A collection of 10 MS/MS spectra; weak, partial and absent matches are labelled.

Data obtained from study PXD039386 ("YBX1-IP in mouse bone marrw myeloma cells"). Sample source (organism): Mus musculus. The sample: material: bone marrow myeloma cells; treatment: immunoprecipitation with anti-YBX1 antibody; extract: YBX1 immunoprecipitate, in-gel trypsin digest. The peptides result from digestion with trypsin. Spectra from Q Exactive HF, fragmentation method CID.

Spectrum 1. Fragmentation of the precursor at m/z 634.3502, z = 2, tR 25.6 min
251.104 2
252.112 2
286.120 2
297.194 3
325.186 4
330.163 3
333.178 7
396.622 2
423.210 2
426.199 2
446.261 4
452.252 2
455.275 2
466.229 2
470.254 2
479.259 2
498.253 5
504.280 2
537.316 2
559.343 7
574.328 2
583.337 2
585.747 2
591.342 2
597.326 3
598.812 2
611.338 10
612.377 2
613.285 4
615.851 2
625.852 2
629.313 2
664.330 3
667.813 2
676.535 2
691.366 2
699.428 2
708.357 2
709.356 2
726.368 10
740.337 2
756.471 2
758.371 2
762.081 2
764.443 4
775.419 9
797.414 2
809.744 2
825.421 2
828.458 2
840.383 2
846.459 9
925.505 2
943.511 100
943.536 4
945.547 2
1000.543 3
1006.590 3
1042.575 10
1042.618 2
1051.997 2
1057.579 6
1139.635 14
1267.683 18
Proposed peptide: [Carbamidomethyl]-APVPASELLDAK [high, 90%]
Explained peaks: 297.194 = a(3) | 325.186 = b(3) | 330.163 = int. SEL | 333.178 = y(3) | 446.261 = y(4) | 452.252 = int. PVPAS | 498.253 = int. PASEL | 559.343 = y(5) | 611.338 = int. PASELL | 709.356 = b(7) | 775.419 = y(7) | 828.458 = y(8)-18 | 846.459 = y(8) | 925.505 = y(9)-18 | 943.511 = y(9) | 1042.575 = y(10) | 1139.635 = y(11) | 1267.683 = parent

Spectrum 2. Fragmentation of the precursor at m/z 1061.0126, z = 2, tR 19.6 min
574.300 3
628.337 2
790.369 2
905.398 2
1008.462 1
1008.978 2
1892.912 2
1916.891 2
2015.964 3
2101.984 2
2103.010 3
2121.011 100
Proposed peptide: VEVGKDQEFAIDTN[Deamidated]GAGGQGK [high, 85%]
Explained peaks: 574.300 = y(7) | 628.337 = b(6) | 790.369 = y(9) | 905.398 = y(10) | 1892.912 = y(19) | 2121.011 = parent

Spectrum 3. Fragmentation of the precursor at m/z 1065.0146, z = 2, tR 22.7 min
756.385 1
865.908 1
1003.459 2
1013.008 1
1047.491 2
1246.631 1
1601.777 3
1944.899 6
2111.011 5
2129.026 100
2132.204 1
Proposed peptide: LAASGEGGLQELSGH[Carbamidomethyl]FENQK [very low, 25%]; LAASGEGGLQELSGHFE[Carbamidomethyl]NQK [very low, 10%]
Explained peaks for the first candidate: 756.385 = b(9) | 1003.459 = y(8) | 1944.899 = y(18) | 2129.026 = parent

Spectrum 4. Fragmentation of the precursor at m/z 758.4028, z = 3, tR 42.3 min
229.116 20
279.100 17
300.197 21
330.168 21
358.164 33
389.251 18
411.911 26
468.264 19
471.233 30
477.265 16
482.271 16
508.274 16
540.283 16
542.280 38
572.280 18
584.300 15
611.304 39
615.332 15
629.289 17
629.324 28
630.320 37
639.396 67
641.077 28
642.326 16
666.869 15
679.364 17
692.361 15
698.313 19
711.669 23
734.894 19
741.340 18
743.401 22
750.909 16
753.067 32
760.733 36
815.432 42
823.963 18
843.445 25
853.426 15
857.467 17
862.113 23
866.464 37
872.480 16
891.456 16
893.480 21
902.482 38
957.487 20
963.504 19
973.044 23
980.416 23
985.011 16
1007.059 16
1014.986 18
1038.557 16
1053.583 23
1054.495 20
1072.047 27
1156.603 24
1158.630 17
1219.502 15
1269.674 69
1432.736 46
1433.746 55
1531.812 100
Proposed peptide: LEDLASLVYLN[Deamidated]ESSVLHTLR [high, 85%]
Explained peaks: 330.168 = a(3) | 358.164 = b(3) | 389.251 = y(3) | 542.280 = b(5) | 611.304 = b(6)-18 | 629.324 = b(6) | 639.396 = y(5) | 857.467 = y(15)-18^2+ | 866.464 = y(15)^2+ | 893.480 = y(16)-17^2+ | 985.011 = b(18)-17^2+ | 1072.047 = y(19)-17^2+ | 1156.603 = y(10) | 1269.674 = y(11) | 1432.736 = y(12) | 1433.746 = y(12) M+1 | 1531.812 = y(13)

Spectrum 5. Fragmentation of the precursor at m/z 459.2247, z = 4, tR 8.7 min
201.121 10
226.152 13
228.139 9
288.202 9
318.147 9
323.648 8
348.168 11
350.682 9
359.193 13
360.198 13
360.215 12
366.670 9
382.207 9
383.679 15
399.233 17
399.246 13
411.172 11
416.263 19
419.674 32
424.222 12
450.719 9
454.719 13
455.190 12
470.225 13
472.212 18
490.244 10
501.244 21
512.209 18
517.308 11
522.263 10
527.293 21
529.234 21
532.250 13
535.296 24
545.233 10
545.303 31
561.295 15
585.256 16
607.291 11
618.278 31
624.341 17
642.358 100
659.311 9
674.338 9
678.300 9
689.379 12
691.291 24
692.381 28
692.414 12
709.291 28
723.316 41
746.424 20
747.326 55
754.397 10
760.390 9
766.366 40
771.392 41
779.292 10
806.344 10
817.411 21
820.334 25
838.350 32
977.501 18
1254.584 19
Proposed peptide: RGEEGH[Carbamidomethyl]DPKEPEQLR [low, 60%]; [Carbamidomethyl]-RGEEGHDPKEPEQLR [very low, 10%]
Explained peaks for the first candidate: 288.202 = y(2) | 399.233 = y(3)-17 | 416.263 = y(3) | 419.674 = b(7)^2+ | 454.719 = parent-18^4+ | 455.190 = b(4)-17 | 470.225 = int. DPKE | 472.212 = b(4) | 501.244 = a(5) | 512.209 = b(5)-17 | 527.293 = y(4)-18 | 529.234 = b(5) | 532.250 = b(9)^2+ | 545.303 = y(4) | 624.341 = y(5)-18 | 642.358 = y(5) | 723.316 = b(6) | 771.392 = y(6) | 820.334 = b(7)-18 | 838.350 = b(7)

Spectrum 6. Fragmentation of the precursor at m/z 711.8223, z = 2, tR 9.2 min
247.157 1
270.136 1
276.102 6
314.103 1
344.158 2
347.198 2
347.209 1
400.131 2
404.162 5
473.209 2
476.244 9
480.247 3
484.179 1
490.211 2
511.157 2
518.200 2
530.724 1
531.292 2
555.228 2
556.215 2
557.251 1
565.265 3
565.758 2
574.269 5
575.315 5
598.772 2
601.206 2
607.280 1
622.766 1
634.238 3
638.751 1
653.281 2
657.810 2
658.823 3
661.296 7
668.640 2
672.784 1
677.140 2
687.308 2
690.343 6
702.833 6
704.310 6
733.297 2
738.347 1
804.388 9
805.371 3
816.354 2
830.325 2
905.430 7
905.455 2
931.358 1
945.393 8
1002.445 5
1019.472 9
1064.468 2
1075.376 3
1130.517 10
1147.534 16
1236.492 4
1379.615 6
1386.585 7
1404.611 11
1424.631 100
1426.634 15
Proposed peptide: [Carbamyl]-TMQNTNDVETAR [moderate, 70%]
Explained peaks: 276.102 = b(2) | 344.158 = int. QNT | 347.209 = y(3) | 404.162 = b(3) | 476.244 = y(4) | 490.211 = a(4) | 518.200 = b(4) | 565.265 = y(10)-18^2+ | 565.758 = y(10)-17^2+ | 574.269 = y(10)^2+ | 575.315 = y(5) | 690.343 = y(6) | 733.297 = b(6) | 804.388 = y(7) | 830.325 = b(7)-18 | 905.430 = y(8) | 1002.445 = y(9)-17 | 1019.472 = y(9) | 1130.517 = y(10)-17 | 1147.534 = y(10)

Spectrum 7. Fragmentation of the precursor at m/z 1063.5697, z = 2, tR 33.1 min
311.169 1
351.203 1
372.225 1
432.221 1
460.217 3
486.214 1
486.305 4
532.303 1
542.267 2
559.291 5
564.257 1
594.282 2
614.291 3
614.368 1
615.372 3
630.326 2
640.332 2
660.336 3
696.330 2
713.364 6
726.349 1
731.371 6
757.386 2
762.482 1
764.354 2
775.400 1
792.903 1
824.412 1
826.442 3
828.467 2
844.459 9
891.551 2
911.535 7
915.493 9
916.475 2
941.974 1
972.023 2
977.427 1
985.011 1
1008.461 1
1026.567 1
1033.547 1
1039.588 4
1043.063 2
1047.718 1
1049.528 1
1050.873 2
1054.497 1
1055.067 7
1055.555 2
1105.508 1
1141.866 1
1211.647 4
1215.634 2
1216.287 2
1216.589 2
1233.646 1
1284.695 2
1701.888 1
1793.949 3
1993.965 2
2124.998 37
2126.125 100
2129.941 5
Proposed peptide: SPFQVTALAGDQPTVQTPLR [very high, 99%]
Explained peaks: 460.217 = b(4) | 486.305 = y(4) | 542.267 = b(5)-17 | 559.291 = b(5) | 614.368 = y(5) | 660.336 = b(6) | 713.364 = b(7)-18 | 731.371 = b(7) | 826.442 = b(8)-18 | 844.459 = b(8) | 911.535 = y(8) | 915.493 = b(9) | 1039.588 = y(9) | 1055.067 = parent-17^2+ | 1211.647 = y(11) | 2126.125 = parent

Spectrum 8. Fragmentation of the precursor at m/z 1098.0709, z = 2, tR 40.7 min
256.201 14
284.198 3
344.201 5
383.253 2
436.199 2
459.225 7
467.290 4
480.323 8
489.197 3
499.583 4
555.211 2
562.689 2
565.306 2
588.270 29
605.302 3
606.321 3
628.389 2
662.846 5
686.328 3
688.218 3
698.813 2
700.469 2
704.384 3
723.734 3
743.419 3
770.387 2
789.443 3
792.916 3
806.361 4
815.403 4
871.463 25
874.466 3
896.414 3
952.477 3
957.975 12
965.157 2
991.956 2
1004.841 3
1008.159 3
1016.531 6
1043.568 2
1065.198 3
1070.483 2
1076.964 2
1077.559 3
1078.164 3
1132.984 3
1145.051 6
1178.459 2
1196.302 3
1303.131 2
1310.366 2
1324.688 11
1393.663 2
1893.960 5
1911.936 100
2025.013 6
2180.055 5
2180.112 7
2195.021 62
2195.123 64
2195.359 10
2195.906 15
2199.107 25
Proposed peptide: [Carbamidomethyl]-ILPVFDEPPNPTNVEESLK [low, 40%]
Explained peaks: 256.201 = a(2) | 284.198 = b(2) | 344.201 = int. PVF | 459.225 = int. PVFD | 480.323 = b(4) | 489.197 = int. FDEP | 588.270 = int. PVFDE | 605.302 = y(11)-18^2+ | 662.846 = y(12)^2+ | 704.384 = y(6) | 871.463 = b(7) | 1016.531 = y(9) | 1324.688 = y(12) | 1893.960 = y(17)-18 | 1911.936 = y(17) | 2025.013 = y(18) | 2195.123 = parent

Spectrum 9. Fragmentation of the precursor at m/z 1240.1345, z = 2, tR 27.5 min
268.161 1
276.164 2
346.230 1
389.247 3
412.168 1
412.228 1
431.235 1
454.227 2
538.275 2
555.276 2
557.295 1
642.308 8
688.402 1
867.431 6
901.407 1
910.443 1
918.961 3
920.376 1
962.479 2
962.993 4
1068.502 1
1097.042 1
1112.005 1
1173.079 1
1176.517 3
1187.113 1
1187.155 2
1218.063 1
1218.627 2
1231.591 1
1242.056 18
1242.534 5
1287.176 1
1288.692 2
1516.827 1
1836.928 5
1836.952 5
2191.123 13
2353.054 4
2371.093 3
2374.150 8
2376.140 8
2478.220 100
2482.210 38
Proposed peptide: DTAPAVSPQPPAQEQDC[Carbamidomethyl]VVVITR at M+1 [high, 85%]
Explained peaks: 276.164 = y(2) | 389.247 = y(3) | 555.276 = b(6) | 642.308 = b(7) | 867.431 = b(9) | 910.443 = y(16)-17^2+ | 918.961 = y(16)^2+ | 962.479 = y(17)^2+ | 1173.079 = y(22)-18^2+ | 1218.627 = y(10) | 1836.928 = y(16) | 2191.123 = y(20) | 2478.220 = parent

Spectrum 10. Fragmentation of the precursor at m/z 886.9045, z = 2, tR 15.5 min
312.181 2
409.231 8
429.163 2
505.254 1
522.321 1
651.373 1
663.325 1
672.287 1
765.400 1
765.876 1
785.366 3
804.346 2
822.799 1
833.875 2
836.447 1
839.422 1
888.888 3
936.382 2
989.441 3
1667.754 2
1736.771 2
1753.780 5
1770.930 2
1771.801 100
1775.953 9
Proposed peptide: TESESSSLDANEIPHR at M+1 [high, 90%]
Explained peaks: 312.181 = y(2) | 409.231 = y(3) | 429.163 = b(4)-18 | 522.321 = y(4) | 663.325 = y(12)^2+ | 765.400 = y(6) | 836.447 = y(7) | 936.382 = b(9)